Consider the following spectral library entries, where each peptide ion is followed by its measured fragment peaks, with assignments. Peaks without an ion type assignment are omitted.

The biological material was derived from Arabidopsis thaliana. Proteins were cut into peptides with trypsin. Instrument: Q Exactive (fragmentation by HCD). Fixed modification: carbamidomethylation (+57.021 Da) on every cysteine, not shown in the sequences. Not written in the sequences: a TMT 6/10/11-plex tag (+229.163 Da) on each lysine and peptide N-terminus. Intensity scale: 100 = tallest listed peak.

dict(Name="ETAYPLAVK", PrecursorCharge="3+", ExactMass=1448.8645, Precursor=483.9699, moz=[136.078,183.152,211.148,230.174,282.185,359.220,376.282,460.269,475.352,503.312,531.306,546.390,659.475,666.380,694.372,756.531], ab=[60,23,11,25,6,5,68,19,38,13,77,54,15,21,100,5], ion=["immonium Y","int(PL-CO)","int(PL)","tag ion","int(PLA)","b1","y1","b2","y2","a3","b3","y3","y4","a4","b4","y5"])
Est. probability: 0.99

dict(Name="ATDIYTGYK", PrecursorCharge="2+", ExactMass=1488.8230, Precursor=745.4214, moz=[136.077,230.174,273.217,301.212,376.281,517.290,596.374,630.371,697.418,793.437,860.489], ab=[5,100,6,9,26,33,6,8,8,10,7], ion=["immonium Y","tag ion","a1","b1","y1","b3","y3","b4","y4","b5","y5"])
Est. probability: 0.90

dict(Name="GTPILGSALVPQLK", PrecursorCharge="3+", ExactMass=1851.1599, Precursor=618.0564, moz=[197.128,226.118,230.169,349.226,357.737,376.274,388.240,489.358,570.376,598.373,600.394,711.459,714.468,837.502,855.512,898.555,926.544,1039.631], ab=[6,19,54,7,15,60,9,40,8,68,17,17,100,25,12,7,37,14], ion=["int(VP)","int(PQ)","tag ion","y4-NH3^2+","y4^2+","y1","b2","y2","a4","b4","y3-NH3","b5","y4","b7-H2O","b7","a8","b8","b9"])
Est. probability: 0.99

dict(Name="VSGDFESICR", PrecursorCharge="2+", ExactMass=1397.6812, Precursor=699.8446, moz=[120.081,133.043,158.093,175.117,230.169,301.244,318.123,329.237,416.267,535.258,588.318,735.393,811.368,864.435,933.450,951.460,1070.458,1224.593], ab=[22,10,7,42,100,18,20,19,8,12,31,14,34,17,9,31,20,9], ion=["immonium F","immonium C(cam)","y1-NH3","y1","tag ion","a1","y2-NH3","b1","b2","y4","b4","b5","y6","b6","b7-H2O","b7","y9","b9"])
Est. probability: 0.99

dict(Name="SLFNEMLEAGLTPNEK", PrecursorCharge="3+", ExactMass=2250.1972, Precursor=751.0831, moz=[120.082,212.106,215.142,230.173,243.137,244.096,272.164,350.202,358.716,376.281,409.240,430.294,505.326,577.362,602.342,619.370,691.406,716.424,792.456,817.474,820.452,923.500,951.495,987.587,1064.578,1193.623,1264.668,1321.681], ab=[7,8,9,30,21,9,8,6,18,28,6,11,15,18,6,24,24,100,12,23,97,6,68,11,16,12,6,10], ion=["immonium F","int(PN)","int(LT)","tag ion","int(LE)","int(NE)","int(GLT)","y4-NH3^2+","y4^2+","y1","y5^2+","b2","y2","b3","y3-NH3","y3","b4","y4","a5","y5","b5","a6","b6","y7","b7","b8","b9","b10"])
Est. probability: 0.99